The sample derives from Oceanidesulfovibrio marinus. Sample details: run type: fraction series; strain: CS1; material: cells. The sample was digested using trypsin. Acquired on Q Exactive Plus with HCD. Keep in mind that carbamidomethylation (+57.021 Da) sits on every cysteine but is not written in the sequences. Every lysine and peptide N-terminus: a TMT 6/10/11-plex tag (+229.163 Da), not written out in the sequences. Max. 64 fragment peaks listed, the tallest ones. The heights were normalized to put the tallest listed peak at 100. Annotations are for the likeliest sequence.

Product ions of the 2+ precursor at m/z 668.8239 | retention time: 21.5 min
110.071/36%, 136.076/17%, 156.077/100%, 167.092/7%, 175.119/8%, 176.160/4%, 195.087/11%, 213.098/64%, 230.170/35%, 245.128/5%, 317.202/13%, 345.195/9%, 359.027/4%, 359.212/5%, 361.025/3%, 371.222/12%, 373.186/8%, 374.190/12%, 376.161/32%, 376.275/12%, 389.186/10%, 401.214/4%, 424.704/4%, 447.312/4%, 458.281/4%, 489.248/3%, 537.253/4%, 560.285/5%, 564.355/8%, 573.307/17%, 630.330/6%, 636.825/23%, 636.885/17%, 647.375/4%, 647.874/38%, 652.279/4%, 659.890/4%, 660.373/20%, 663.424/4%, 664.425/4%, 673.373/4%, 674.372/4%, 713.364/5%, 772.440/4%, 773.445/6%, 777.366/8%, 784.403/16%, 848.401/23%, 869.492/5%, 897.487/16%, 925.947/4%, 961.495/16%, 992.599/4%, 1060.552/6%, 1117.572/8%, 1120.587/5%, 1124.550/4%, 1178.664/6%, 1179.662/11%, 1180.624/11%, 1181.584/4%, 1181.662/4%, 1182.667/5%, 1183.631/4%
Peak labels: 110.07 [imm(H)], 136.08 [imm(Y)], 156.08 [y(1)], 195.09 [y(2)-H2O], 213.10 [y(2)], 230.17 [whole tag], 359.21 [b(1)], 376.16 [y(3)], 389.19 [internal GM[Oxidation]AI], 458.28 [b(2)], 489.25 [y(4)], 560.29 [y(5)], 573.31 [b(3)], 630.33 [b(4)], 636.83 [prec-CH4SO²⁺], 713.36 [b(5)-CH4SO], 777.37 [b(5)], 784.40 [b(6)-CH4SO], 848.40 [b(6)], 897.49 [b(7)-CH4SO], 961.50 [b(7)], 1060.55 [b(8)-CH4SO], 1117.57 [b(9)-CH4SO], 1124.55 [b(8)]
Leading candidate: EVDGM[Oxidation]AIYGH (almost certain, 99%)
Mass error: +0.0 ppm | Neutral mass: 1335.633 Da | Specificity: one end was not made by the enzyme | Order taken from the database: none